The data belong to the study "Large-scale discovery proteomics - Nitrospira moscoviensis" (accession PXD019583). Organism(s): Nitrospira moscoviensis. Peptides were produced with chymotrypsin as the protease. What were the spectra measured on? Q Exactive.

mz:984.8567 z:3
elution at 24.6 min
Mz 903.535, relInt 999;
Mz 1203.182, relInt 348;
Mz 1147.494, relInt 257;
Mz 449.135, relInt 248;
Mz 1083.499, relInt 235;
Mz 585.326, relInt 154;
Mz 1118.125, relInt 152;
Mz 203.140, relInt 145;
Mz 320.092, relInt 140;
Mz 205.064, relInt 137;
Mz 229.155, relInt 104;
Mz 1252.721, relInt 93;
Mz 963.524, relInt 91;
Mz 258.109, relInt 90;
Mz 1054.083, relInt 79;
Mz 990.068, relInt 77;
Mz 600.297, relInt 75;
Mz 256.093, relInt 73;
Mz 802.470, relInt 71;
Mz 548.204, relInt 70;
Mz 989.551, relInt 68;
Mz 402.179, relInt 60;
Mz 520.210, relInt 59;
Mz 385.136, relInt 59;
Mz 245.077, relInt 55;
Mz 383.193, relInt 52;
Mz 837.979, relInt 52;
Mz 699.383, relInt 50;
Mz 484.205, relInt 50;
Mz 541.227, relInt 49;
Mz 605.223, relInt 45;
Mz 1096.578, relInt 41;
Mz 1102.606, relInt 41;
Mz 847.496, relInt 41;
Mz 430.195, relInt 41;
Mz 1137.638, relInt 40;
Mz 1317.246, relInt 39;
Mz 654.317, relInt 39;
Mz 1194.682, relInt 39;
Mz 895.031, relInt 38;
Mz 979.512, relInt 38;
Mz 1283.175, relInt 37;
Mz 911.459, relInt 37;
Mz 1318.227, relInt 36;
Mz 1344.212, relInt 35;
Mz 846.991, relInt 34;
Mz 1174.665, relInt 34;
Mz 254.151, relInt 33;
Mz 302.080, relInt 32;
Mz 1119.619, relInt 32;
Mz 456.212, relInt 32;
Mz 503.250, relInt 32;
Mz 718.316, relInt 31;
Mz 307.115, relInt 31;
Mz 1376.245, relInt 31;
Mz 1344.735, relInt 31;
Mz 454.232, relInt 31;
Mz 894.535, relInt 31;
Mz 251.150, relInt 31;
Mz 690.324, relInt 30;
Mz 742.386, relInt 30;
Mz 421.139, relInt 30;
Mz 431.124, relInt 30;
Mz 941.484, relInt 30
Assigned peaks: {"y2": 203.140, "y6": 585.326, "y17 2+": 903.535, "y19 2+": 989.551, "y20 2+": 1054.083, "y21 2+": 1118.125, "y22 2+": 1174.665, "y23 2+": 1203.182, "y24 2+": 1252.721, "y25 2+": 1317.246, "b2": 205.064, "b3": 320.092, "b4": 449.135, "b5": 548.204, "b6": 605.223, "b7": 718.316, "b11": 1147.494, "y17-H2O 2+": 894.535, "y17-NH3 2+": 895.031, "b3-CH4SO": 256.093, "b3-H2O": 302.080, "b4-CH4SO": 385.136, "b4-H2O": 431.124, "b5-CH4SO": 484.205, "b6-CH4SO": 541.227, "b11-CH4SO": 1083.499, "a4": 421.139, "a5": 520.210, "precursor-CH4SO 3+": 963.524, "internal DE": 245.077, "internal PVG": 254.151, "internal GEA": 258.109, "internal PVGE": 383.193, "internal KEGD": 430.195, "internal PVGEA": 454.232}
Candidate: M[+15.9949]GDEVGIKEGDPVKRTGRIAEIPVGEAL (90%)
Theoretical neutral mass: 2951.5386 Da
Bonds covered: 11 of 27
Protein: ATP synthase subunit alpha (atpA, A0A0K2G725)
Location: 76-103
Organism: Nitrospira moscoviensis
Precursor neutral mass: 2951.548 Da
Order taken from the database: M1-G2, G10-D11, P12-I22, P23-E26, A27-L28